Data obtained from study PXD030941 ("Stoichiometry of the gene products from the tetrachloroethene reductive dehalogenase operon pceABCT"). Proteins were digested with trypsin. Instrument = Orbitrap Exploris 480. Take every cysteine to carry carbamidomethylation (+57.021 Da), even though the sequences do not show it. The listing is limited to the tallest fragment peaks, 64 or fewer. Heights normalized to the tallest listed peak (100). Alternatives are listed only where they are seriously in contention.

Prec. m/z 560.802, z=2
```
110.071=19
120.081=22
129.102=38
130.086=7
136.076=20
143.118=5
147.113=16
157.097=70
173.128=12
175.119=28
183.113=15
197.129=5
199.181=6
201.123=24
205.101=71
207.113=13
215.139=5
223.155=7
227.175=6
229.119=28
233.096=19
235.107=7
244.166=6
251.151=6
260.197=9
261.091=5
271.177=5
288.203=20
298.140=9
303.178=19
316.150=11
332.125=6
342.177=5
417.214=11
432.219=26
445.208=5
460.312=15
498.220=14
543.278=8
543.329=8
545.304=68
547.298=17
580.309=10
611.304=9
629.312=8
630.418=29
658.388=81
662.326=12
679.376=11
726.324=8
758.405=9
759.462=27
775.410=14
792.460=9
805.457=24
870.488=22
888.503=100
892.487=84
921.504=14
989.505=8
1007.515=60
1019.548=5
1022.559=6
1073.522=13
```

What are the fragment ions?
147.113: y1, 260.197: y2, 460.312: y4, 630.418: y6, 759.462: y7, 888.503: y8, 1019.548: y9, 233.096: b2, 129.102: y1-H2O, 130.086: y1-NH3, 870.488: y8-H2O, 205.101: a2

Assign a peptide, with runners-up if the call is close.
TMEEGLSLIK
Reliability: 0.99

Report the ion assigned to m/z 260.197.
m/z 260.197 corresponds to y2, i.e. the last 2 residues (IK), charge 1+.

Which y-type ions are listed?
y1, y2, y4, y6, y7, y8 and y9.